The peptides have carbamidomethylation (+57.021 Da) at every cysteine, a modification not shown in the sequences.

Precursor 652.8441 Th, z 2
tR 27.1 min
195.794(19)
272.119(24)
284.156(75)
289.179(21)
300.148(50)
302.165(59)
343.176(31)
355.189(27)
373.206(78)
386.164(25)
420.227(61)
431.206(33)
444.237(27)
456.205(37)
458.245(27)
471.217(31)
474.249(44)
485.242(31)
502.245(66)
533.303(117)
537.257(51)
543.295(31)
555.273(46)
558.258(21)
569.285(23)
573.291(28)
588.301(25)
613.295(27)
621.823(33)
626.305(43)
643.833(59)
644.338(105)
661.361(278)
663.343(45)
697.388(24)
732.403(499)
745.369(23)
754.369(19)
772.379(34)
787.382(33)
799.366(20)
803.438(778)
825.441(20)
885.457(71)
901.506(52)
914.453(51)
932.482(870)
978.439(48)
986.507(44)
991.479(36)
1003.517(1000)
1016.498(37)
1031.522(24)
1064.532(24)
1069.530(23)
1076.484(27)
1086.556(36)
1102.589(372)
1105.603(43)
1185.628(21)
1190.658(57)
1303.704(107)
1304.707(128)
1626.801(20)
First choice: TTVAEAAQLMAAK (99%)
Mods: none | Calculated monoisotopic mass: 1303.6806 Da | Bond coverage: 9 of 12 | From protein: CBS-domain-containing protein (PDIGIT_LOCUS11609, A0A9W4XUU2) | Residues: 106-118 | Organism: Periconia digitata | Precursor neutral mass: 1303.674 Da | Termini: one end was not made by the enzyme | Residues the ladder does not order: A11-K13
Peak annotations: b3-18 284.156, b3 302.165, b4-18 355.189, b4 373.206, y4 420.227, a5 474.249, b5 502.245, y5 533.303, y11-17^2+ 543.295, b6-18 555.273, b6 573.291, b7-18 626.305, p-18^2+ 643.833, p-17^2+ 644.338, y6 661.361, y7 732.403, b8-18 754.369, b8 772.379, y8 803.438, b9 885.457, y9-18 914.453, y9 932.482, y10-17 986.507, y10 1003.517, b10 1016.498, b11-18 1069.530, y11 1102.589, y12-18 1185.628

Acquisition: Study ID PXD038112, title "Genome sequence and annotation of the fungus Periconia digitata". The sample was sourced from Periconia digitata. Conditions of this sample: strain: Y3 (CNCM I-4278); material: mycelium. Cleaved with trypsin. The instrument was timsTOF Pro.